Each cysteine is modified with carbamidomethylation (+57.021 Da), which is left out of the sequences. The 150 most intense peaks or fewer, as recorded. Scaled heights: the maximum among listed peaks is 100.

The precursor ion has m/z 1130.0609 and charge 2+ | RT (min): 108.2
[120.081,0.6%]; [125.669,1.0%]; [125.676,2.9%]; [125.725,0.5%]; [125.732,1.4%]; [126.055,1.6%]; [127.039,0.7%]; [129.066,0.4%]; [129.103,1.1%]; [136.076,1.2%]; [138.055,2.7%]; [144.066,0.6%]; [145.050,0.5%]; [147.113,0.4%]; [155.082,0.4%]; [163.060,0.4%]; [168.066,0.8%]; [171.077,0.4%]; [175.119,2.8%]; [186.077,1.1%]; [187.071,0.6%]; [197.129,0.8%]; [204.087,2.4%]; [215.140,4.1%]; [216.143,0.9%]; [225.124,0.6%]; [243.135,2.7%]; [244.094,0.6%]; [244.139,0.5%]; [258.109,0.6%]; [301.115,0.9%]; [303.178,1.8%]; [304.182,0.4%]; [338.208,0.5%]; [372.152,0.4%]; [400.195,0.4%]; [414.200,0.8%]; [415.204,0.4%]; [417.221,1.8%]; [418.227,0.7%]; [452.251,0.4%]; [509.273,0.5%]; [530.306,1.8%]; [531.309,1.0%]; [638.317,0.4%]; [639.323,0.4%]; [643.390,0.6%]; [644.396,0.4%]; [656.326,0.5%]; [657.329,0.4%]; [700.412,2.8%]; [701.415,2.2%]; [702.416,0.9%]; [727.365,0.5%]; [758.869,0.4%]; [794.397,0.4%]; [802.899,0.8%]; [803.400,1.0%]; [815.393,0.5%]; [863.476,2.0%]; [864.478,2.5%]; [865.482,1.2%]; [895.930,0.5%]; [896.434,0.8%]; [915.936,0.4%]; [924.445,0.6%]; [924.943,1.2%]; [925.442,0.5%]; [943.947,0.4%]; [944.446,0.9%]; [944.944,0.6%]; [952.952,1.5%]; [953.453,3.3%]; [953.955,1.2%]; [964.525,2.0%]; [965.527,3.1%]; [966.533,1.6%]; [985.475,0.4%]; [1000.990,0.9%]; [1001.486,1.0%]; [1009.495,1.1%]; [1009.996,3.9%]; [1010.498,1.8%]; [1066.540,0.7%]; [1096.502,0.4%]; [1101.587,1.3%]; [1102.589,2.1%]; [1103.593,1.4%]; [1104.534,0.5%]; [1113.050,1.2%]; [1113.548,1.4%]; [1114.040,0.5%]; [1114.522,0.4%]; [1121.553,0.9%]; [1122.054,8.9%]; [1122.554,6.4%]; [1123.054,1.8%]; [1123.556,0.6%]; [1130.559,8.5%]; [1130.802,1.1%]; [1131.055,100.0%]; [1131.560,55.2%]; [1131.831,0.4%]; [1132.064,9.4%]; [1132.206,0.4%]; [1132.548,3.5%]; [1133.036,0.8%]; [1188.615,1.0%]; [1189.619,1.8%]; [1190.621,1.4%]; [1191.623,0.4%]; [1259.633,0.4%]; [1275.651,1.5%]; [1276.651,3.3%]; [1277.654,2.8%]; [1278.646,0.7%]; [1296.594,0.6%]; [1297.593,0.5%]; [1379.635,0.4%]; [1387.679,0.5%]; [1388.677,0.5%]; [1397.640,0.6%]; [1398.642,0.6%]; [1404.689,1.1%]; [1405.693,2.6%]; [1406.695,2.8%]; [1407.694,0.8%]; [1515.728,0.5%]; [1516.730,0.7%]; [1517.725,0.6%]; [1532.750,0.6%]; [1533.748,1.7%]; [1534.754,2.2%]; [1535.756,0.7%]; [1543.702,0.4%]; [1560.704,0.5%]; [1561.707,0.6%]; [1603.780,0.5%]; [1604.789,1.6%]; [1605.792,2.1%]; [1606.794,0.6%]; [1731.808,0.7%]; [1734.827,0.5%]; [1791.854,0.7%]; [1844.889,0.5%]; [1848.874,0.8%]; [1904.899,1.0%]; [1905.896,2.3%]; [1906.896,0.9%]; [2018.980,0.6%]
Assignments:
y1 +R	175.119
y2 +Q	303.178
y3 +N	417.221
y4 +L	530.306
y5 +L	643.390
y6 +G	700.412
y7 +Y	863.476
y8 +T	964.525
y9 +H	1101.587
y10 +S	1188.615
y11 +S	1275.651
y12 +E	1404.689
y13 +Q	1532.750
y14 +A	1603.780
b2 +EI	243.135
b7	656.326
b8 +A	727.365
y3-NH3	400.195
y13-NH3	1515.728
b2-H2O	225.124
b3-H2O	338.208
b5-H2O	452.251
b6-H2O	509.273
a2	215.140
prec-NH3 2+	1121.553
GGE internal	244.094
GEA internal	258.109
GGGE internal	301.115
imm(Y)	136.076
a2 isotope	216.143
b2 isotope	244.139
y2 isotope	304.182
y3 isotope	418.227
y4 isotope	531.309
y5 isotope	644.396
b7 isotope	657.329
y6 isotope	701.415
y6 2nd isotope	702.416
y13-NH3 isotope	1516.730
y13-NH3 2nd isotope	1517.725
First choice: EILGGGEAQESSHTYGLLNQR
Est. probability: 99%
Elemental formula: C95H151N29O35 | Calculated mass: 2258.0927 Da | Intensity explained: 13% | Bonds covered: 15 of 20 | Order not shown by the fragments: E1-I2, L3-E7

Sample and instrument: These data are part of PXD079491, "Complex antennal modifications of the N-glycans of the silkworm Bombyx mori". The sample was prepared from Bombyx mori. Silkworm proteins, HILIC-enriched and trypsin-digested in solution (or gel bands in-gel digested), run on an Ultimate 3000 nano-HPLC with PepMap precolumn and a Q Exactive HF by LC-MS/MS. Conditions of this sample: extract: HILIC glycopeptide enrichment, trypsin in-solution digest. Proteins were subjected to digestion with trypsin. Acquisition details: instrument Q Exactive HF, fragmentation HCD.